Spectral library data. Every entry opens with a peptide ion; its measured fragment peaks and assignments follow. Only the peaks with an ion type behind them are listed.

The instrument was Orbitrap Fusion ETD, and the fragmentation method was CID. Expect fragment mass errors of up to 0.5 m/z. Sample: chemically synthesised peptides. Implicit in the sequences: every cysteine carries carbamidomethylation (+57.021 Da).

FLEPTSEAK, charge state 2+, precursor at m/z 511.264
1. 218.1,4 = y(2)
2. 233.1,47 = a(2)
3. 261.1,57 = b(2)
4. 372.1,9 = b(3)-H2O
5. 390.1,39 = b(3)
6. 391.1,11 = b(3) M+1
7. 502.5,46 = p-H2O++
8. 632.2,89 = y(6)
9. 633.2,36 = y(6) M+1
10. 743.3,5 = y(7)-H2O
11. 761.3,100 = y(7)
12. 762.2,47 = y(7) M+1
13. 804.3,4 = b(7)
14. 875.3,4 = b(8)
Assignment confidence: high, 95%

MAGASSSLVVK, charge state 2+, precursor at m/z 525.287
1. 175.0,12 = a(2)
2. 203.0,24 = b(2)
3. 229.0,2 = y(2)-NH3
4. 246.1,5 = y(2)
5. 260.0,15 = b(3)
6. 303.1,12 = a(4)
7. 331.1,19 = b(4)
8. 345.2,3 = y(3)
9. 400.1,4 = b(5)-H2O
10. 418.1,5 = b(5)
11. 458.2,3 = y(4)
12. 459.9,7 = y(10)++
13. 516.4,43 = p-H2O++
14. 545.3,6 = y(5)
15. 546.2,2 = y(5) M+1
16. 632.3,20 = y(6)
17. 633.3,4 = y(6) M+1
18. 719.4,66 = y(7)
19. 720.4,17 = y(7) M+1
20. 786.3,2 = b(9)-H2O
21. 787.3,1 = b(9)-H2O M+1
22. 790.4,10 = y(8)
23. 791.4,2 = y(8) M+1
24. 804.3,5 = b(9)
25. 805.3,1 = b(9) M+1
26. 829.4,3 = y(9)-H2O
27. 847.4,100 = y(9)
28. 848.4,28 = y(9) M+1
29. 885.4,2 = b(10)-H2O
30. 903.4,6 = b(10)
31. 904.3,1 = b(10) M+1
32. 918.4,23 = y(10)
33. 919.4,7 = y(10) M+1
Assignment confidence: very high, 99%